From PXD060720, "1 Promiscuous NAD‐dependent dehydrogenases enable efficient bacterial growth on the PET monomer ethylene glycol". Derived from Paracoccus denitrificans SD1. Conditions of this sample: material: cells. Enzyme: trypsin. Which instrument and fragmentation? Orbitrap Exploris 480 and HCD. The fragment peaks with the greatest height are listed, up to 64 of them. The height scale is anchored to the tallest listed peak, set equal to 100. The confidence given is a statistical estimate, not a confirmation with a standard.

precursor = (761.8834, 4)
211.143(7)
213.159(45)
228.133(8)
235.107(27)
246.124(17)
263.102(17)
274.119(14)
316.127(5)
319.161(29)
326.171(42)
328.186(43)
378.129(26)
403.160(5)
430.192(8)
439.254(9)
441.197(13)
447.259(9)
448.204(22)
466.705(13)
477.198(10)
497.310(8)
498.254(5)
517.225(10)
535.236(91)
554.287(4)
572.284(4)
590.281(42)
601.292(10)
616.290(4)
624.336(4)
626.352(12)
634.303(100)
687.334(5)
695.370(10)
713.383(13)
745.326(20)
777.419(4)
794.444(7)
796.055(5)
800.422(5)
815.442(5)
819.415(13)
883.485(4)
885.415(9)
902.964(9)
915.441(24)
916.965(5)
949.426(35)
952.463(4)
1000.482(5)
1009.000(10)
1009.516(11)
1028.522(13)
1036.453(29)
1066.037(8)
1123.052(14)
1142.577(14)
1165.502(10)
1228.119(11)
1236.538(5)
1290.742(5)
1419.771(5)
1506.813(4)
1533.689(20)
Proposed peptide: LVDFDPLDLNAGIKPSLAESWEVSEDGK (0.99)
PTMs: none
Matched intensity: 79%
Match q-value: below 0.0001
Source protein: Extracellular solute-binding protein, family 5 (Pden_1248, A1B1F9)
Organism: Paracoccus denitrificans
Matched peaks:
m/z 211.143: internal PL
m/z 213.159: b2
m/z 228.133: internal LN
m/z 235.107: internal DF-28
m/z 246.124: internal SW-28
m/z 263.102: internal DF
m/z 274.119: internal SW
m/z 316.127: internal WE
m/z 319.161: y3
m/z 326.171: internal DPL
m/z 328.186: b3
m/z 378.129: internal DFD
m/z 403.160: internal ESW
m/z 430.192: y4-18
m/z 439.254: internal PLDL
m/z 441.197: internal DPLD
m/z 448.204: y4
m/z 466.705: y8-17^2
m/z 477.198: internal VDFD
m/z 498.254: internal PSLAE
m/z 517.225: y5-18
m/z 535.236: y5
m/z 590.281: b5
m/z 616.290: y6-18
m/z 624.336: internal PLDLNA
m/z 634.303: y6
m/z 687.334: b6
m/z 800.422: b7
m/z 915.441: b8
m/z 949.426: y8
m/z 1000.482: y19-17^2
m/z 1009.000: y19^2
m/z 1028.522: b9
m/z 1036.453: y9
m/z 1123.052: y21^2
m/z 1142.577: b10
m/z 1165.502: y10
m/z 1228.119: y23^2
m/z 1236.538: y11